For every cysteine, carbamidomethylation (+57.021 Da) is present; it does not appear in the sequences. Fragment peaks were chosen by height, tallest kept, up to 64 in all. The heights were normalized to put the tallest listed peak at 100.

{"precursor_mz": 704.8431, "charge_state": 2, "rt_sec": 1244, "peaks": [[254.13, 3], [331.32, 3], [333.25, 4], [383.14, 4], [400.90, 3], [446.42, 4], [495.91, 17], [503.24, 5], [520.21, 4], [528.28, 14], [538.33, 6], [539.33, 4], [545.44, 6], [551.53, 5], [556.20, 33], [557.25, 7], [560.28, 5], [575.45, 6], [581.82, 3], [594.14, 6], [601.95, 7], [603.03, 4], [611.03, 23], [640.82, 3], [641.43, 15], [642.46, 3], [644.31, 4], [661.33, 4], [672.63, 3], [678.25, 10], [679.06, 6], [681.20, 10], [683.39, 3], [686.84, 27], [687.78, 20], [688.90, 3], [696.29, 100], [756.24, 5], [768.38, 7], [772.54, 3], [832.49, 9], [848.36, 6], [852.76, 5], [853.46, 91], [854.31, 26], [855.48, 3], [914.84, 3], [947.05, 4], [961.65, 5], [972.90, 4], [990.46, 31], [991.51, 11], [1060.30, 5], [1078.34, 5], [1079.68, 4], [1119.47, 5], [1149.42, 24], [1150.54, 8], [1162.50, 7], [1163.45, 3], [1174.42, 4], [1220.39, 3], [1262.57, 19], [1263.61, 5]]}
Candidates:
#1 STTEHPDFYAIK - 99%
Mods: none
Formula: C64H93N15O21
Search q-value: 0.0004
Precursor neutral mass: 1407.672 Da
Residues the ladder does not order: P6-D7, F8-Y9
Identified fragments: 331.32 -> y3+ | 495.91 -> y8++ | 528.28 -> a5+ | 538.33 -> b5-H2O+ | 556.20 -> b5+ | 557.25 -> b5+ 13C | 560.28 -> y9++ | 611.03 -> y10++ | 641.43 -> y5+ | 642.46 -> y5+ 13C | 661.33 -> y11++ | 696.29 -> precursor-H2O++ | 768.38 -> b7+ | 853.46 -> y7+ | 854.31 -> y7+ 13C | 990.46 -> y8+ | 991.51 -> y8+ 13C | 1078.34 -> b9+ | 1119.47 -> y9+ | 1149.42 -> b10+ | 1150.54 -> b10+ 13C | 1262.57 -> b11+ | 1263.61 -> b11+ 13C

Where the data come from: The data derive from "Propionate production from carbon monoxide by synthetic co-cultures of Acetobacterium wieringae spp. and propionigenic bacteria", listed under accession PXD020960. Species listed for the study: Acetobacterium wieringae and Anaerotignum neopropionicum DSM 3847. Sample conditions: strain: Acetobacterium wieringae strain JM + Anaerotignum neopropionicum DSM 3847; material: cell pellet; treatment: carbon monoxide with 20 mM acetate; medium: basal medium with 1 mM formate, 0.1 g/L yeast extract, 20 mM acetate, CO/N2/CO2 (50:30:20) headspace; time: day 4; extract: SDS lysate, in-gel trypsin digest; fraction: gel slice 2. Protease for the digest: trypsin. Fragmentation was carried out by CID, with LTQ Orbitrap as the instrument. Fragment masses are of low resolution, good to about 0.5 m/z.